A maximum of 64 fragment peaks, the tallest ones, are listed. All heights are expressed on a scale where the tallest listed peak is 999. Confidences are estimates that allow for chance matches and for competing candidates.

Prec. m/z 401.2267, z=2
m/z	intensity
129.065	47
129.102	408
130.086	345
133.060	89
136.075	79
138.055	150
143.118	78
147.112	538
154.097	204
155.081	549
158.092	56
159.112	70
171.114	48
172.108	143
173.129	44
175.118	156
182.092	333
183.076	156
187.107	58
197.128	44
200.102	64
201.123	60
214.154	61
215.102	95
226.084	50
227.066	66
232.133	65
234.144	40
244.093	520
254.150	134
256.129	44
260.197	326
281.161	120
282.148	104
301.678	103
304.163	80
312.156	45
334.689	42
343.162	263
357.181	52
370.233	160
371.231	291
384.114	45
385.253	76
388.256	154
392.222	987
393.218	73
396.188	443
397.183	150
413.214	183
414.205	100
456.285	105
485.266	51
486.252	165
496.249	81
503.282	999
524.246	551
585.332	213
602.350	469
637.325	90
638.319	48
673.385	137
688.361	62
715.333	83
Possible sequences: {"QAVDQIK": "99%"}
Modifications: none
Bonds covered: 6 of 6
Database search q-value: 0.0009
Organism: Homo sapiens
Measured neutral mass: 800.439 Da
Labelled peaks:
  129.102 y1-H2O+
  130.086 y1-NH3+
  143.118 int. AV-CO
  147.112 y1+
  171.114 int. AV
  172.108 a2+
  182.092 b2-H2O+
  183.076 b2-NH3+
  187.107 int. VD-CO
  200.102 b2+
  215.102 int. VD
  244.093 int. DQ
  260.197 y2+
  281.161 b3-H2O+
  282.148 b3-NH3+
  301.678 y5++
  343.162 int. VDQ
  371.231 y3-NH3+
  388.256 y3+
  392.222 p-H2O++
  396.188 b4-H2O+
  414.205 b4+
  485.266 y4-H2O+
  486.252 y4-NH3+
  503.282 y4+
  524.246 b5-H2O+
  585.332 y5-NH3+
  602.350 y5+
  637.325 b6-H2O+
  638.319 b6-NH3+
  673.385 y6+

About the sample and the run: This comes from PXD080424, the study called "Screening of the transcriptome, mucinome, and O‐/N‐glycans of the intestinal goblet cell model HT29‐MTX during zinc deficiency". Sample origin: Homo sapiens. The digestion used trypsin. Which instrument and fragmentation? Orbitrap Eclipse and HCD.